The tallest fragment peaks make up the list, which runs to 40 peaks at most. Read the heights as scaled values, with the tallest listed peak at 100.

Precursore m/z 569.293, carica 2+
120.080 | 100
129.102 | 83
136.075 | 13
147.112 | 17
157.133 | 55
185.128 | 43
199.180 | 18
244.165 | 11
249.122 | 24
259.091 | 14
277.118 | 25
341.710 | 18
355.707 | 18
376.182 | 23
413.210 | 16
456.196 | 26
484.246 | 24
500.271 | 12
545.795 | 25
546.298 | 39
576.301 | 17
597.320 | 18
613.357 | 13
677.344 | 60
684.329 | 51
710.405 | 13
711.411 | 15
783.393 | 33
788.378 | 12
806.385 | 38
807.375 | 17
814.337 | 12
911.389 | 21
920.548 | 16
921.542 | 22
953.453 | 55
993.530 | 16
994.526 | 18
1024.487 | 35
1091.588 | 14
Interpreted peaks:
| m/z | ion |
|---|---|
| 120.08 | immonium F |
| 129.10 | y1-18 |
| 677.34 | y6 |
| 953.45 | y8 |
| 157.13 | a2 |
| 185.13 | b2 |
| 806.39 | y7 |
| 1024.49 | y9 |
| 277.12 | int FE |
| 249.12 | int FE-28 |
| 376.18 | y3 |
| 576.30 | y5 |
| 147.11 | y1 |
| 788.38 | y7-18 |
ID: LAFETSINDK
ID confidence: 0.99
PTMs: none | Chemical formula: C50H80N12O18 | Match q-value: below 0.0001 | Species: Caenorhabditis elegans | Observed mass: 1136.571 Da

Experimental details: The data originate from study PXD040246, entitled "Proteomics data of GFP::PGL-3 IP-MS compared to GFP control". The analysed material came from Caenorhabditis elegans. The sample: material: embryos; treatment: heat stress (26 °C); extract: GFP-Trap immunoprecipitation. The proteins underwent trypsin digestion. MS/MS on Orbitrap Exploris 480, fragmentation by HCD.